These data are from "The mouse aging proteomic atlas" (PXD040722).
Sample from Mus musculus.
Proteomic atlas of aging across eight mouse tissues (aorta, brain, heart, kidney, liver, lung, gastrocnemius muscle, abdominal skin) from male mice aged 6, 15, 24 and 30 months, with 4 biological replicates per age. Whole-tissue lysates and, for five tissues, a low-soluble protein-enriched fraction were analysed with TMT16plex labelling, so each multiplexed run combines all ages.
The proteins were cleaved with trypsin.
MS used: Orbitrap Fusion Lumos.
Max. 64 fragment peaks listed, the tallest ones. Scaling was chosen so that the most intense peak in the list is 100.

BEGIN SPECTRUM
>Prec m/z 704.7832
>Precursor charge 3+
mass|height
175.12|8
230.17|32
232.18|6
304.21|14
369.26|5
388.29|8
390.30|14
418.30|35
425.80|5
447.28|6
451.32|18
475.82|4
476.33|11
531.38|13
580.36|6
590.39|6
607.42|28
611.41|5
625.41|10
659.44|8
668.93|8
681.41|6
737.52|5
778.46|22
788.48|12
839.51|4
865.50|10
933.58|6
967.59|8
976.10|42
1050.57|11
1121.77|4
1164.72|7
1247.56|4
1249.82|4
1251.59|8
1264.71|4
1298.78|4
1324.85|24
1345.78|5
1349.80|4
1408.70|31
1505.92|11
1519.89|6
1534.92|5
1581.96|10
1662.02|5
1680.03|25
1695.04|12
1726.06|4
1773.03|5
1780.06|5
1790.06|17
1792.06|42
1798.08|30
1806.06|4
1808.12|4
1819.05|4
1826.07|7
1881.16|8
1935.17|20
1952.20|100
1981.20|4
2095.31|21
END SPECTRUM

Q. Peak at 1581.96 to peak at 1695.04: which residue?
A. They sit 113.08 apart, and that matches leucine or isoleucine (L/I) (residue mass 113.08).

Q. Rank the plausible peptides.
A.
* [TMTpro]-LIQEGK[TMTpro]LDRK[TMTpro] - secure, 99%

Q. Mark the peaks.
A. y2 2+ = 304.21, a1 = 390.30, b1 = 418.30, y1 = 451.32, b2 = 531.38, y2-NH3 = 590.39, y2 = 607.42, y5-H2O 2+ = 625.41, b3 = 659.44, b4 = 788.48, y9-NH3 2+ = 839.51, y5-H2O = 1249.82, y6 = 1324.85, b8 = 1505.92, y8 = 1581.96, b9 = 1662.02, y9 = 1695.04

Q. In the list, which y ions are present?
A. y1, y2, y6, y8 and y9.

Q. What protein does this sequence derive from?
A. NADH dehydrogenase [ubiquinone] 1 beta subcomplex subunit 4 (Ndufb4, Q9CQC7), residues 115 to 124.

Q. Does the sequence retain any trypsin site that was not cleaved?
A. Number missed: 2, directly after K6 and R9.

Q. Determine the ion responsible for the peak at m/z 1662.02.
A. m/z 1662.02 is due to b9, that is, the first 9 residues (LIQEGKLDR), charge 1+.